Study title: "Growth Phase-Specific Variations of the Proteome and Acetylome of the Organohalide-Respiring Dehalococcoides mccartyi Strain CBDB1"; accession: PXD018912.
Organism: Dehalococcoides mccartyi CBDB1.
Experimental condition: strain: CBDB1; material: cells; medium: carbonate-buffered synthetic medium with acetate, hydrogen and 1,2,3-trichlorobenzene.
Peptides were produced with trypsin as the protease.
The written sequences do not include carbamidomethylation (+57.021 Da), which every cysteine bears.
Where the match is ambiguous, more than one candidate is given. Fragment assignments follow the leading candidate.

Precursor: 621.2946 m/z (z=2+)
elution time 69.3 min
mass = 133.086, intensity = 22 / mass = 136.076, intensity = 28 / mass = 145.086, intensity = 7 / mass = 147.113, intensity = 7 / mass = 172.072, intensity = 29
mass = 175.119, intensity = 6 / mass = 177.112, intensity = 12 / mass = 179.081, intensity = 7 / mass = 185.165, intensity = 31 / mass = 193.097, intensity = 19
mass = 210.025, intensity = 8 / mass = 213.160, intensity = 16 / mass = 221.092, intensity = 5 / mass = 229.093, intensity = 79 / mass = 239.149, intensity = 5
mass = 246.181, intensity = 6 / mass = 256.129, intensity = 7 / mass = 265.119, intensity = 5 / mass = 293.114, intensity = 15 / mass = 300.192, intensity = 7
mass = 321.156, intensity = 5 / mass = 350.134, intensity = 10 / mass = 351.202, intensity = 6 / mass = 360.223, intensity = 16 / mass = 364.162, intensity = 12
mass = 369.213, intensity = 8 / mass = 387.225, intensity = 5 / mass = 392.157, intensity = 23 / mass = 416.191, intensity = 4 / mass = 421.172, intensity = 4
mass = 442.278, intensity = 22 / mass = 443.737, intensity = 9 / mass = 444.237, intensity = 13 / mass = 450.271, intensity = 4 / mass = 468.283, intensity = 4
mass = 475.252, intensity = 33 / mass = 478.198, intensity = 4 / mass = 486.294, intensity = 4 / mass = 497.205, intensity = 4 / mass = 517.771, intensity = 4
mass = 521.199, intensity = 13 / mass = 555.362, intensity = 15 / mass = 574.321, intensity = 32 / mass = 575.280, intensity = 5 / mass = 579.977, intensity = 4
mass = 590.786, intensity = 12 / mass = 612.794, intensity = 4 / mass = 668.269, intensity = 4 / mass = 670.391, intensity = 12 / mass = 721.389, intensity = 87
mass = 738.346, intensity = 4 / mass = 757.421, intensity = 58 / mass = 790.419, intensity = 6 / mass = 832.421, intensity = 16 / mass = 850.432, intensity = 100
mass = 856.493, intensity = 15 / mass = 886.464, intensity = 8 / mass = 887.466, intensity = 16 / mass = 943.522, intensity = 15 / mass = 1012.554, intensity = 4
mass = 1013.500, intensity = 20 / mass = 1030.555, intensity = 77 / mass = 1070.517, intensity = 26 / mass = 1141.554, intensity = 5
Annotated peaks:
147.11	y1 +K
246.18	y2 +V
360.22	y3 +N
475.25	y4 +D
574.32	y5 +V
721.39	y6 +F
850.43	y7 +E
1013.50	y8 +Y
1070.52	y9 +G
1141.55	y10 +A
172.07	b2 +[Carbamyl]-GA
229.09	b3 +G
392.16	b4 +Y
521.20	b5 +E
668.27	b6 +F
832.42	y7-H2O
364.16	a4
193.10	int GY-CO
221.09	int GY
265.12	int YE-CO
293.11	int YE
350.13	int GYE
421.17	int AGYE
497.21	int GYEF
136.08	imm(Y)
Best match: [Carbamyl]-GAGYEFVDNVK
Match confidence: highly likely
Mass error: +1.8 ppm; Intensity explained: 56%; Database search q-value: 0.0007; Source protein: Elongation factor G (fusA, Q3ZZM6); Measured neutral mass: 1240.575 Da; Residues whose order the peaks leave open: none